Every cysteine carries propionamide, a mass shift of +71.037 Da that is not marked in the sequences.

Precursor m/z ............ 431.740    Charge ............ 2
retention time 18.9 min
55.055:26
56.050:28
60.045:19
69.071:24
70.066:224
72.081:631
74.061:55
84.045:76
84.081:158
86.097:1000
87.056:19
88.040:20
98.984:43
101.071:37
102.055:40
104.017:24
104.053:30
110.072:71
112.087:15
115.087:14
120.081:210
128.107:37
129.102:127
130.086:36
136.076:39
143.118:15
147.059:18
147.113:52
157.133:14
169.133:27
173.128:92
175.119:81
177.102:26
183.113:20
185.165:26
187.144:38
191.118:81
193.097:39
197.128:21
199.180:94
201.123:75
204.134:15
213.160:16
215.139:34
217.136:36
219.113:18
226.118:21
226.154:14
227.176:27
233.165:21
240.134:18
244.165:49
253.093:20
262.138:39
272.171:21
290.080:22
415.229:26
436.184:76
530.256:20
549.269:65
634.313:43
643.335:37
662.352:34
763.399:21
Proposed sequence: VTILCDK
Certainty: 0.99
Alternatives: none
Calculated monoisotopic mass: 861.4630 Da | Explained intensity: 62% | Measured neutral mass: 861.465 Da
Ions assigned: 86.097 [immonium L/I] | 72.081 [immonium V] | 84.081 [immonium K-17] | 129.102 [y1-18] | 199.180 [internal IL-28] | 173.128 [a2] | 436.184 [y3] | 201.123 [b2] | 549.269 [y4] | 74.061 [immonium T] | 147.113 [y1] | 262.138 [y2] | 187.144 [internal TI-28] | 130.086 [y1-17] | 215.139 [internal TI] | 662.352 [y5] | 227.176 [internal IL] | 290.080 [internal CD] | 763.399 [y6] | 197.128 [internal TI-18] | 183.113 [b2-18] | 88.040 [immonium D]

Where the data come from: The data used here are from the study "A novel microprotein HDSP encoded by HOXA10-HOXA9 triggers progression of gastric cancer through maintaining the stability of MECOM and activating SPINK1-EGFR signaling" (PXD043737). The sample is from Homo sapiens. The enzyme used for digestion was trypsin. Instrument: Q Exactive HF; fragmentation: HCD.